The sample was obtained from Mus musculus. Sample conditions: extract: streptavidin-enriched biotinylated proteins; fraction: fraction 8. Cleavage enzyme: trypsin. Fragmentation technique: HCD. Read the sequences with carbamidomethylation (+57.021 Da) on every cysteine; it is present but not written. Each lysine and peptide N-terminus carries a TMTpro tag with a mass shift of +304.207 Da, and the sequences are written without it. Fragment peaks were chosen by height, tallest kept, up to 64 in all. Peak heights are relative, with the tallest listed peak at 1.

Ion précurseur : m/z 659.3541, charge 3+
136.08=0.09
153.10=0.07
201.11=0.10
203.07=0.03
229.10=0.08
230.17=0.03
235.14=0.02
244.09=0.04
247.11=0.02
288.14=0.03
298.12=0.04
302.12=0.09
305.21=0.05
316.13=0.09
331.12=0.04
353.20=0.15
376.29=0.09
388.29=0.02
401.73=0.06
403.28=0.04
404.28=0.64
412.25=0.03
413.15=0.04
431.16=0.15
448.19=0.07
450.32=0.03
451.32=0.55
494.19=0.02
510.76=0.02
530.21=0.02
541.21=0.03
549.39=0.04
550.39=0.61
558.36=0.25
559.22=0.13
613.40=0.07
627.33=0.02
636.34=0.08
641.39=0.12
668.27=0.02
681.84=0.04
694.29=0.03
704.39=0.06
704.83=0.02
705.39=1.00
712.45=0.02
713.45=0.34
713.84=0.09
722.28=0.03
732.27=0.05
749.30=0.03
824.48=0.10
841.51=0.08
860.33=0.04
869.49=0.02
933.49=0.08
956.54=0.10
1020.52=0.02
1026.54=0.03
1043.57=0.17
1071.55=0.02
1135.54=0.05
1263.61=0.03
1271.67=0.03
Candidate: VPGM(ox)PMSDQYVK
Posterior probability: 0.99
Modified residues: oxidation on M4 | Calculated mass: 1975.0404 Da | Precursor error: +0.0 ppm | Intensity explained: 83% | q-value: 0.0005 | Protein's organism: Mus musculus
Peaks accounted for: 136.08 (Imm-Y), 201.11 (internal-PM-CO), 203.07 (internal-SD), 229.10 (internal-PM), 244.09 (internal-DQ), 298.12 (internal-PMS-H2O), 302.12 (internal-PGM(ox)), 305.21 (tag ion), 316.13 (internal-PMS), 331.12 (internal-SDQ), 376.29 (a1), 404.28 (b1), 431.16 (internal-PMSD), 451.32 (y1), 494.19 (internal-SDQY), 530.21 (internal-PGM(ox)PM), 550.39 (y2), 558.36 (b3), 559.22 (internal-PMSDQ), 627.33 (y8-H2O++), 636.34 (y8++), 641.39 (b4-CH4SO), 705.39 (b4), 713.45 (y3), 722.28 (internal-PMSDQY), 824.48 (y4-NH3), 841.51 (y4), 869.49 (b6-CH4SO), 933.49 (b6), 956.54 (y5), 1020.52 (b7), 1026.54 (y6-NH3), 1043.57 (y6), 1071.55 (b8-CH4SO), 1135.54 (b8), 1263.61 (b9), 1271.67 (y8)